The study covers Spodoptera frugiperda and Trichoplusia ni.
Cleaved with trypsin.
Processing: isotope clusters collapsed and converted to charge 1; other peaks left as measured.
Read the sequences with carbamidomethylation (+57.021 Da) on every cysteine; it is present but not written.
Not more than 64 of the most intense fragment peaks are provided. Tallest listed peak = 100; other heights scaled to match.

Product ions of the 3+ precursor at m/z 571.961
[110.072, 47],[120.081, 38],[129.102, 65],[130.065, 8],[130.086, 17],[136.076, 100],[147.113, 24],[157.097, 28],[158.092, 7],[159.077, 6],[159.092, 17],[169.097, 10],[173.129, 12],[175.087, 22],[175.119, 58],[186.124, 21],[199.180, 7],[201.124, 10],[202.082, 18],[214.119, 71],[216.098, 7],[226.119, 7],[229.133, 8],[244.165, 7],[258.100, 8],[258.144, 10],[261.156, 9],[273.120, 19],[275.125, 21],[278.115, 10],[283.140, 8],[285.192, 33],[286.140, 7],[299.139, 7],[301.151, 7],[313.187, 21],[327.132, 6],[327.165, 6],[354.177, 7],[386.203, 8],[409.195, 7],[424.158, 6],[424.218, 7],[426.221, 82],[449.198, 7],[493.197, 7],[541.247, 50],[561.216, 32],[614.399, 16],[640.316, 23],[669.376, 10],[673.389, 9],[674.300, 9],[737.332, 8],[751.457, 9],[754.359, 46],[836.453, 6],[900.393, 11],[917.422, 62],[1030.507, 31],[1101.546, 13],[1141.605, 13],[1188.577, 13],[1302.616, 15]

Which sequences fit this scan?
VGGVVNSALYNVDGGHR
Match probability: 99%
Competing matches: none close

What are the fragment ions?
- 175.119: y1
- 426.221: y4
- 541.247: y5
- 640.316: y6
- 754.359: y7
- 917.422: y8
- 1030.507: y9
- 1101.546: y10
- 1188.577: y11
- 1302.616: y12
- 157.097: b2
- 214.119: b3
- 313.187: b4
- 158.092: y1-NH3
- 409.195: y4-NH3
- 737.332: y7-NH3
- 900.393: y8-NH3
- 129.102: a2
- 186.124: a3
- 285.192: a4
- 159.077: internal-SA
- 202.082: internal-NS
- 273.120: internal-NSA
- 278.115: internal-YN
- 283.140: internal-VNS-H2O
- 301.151: internal-VNS
- 386.203: internal-NSAL
- 110.072: immonium H
- 136.076: immonium Y

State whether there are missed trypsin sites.
No, none.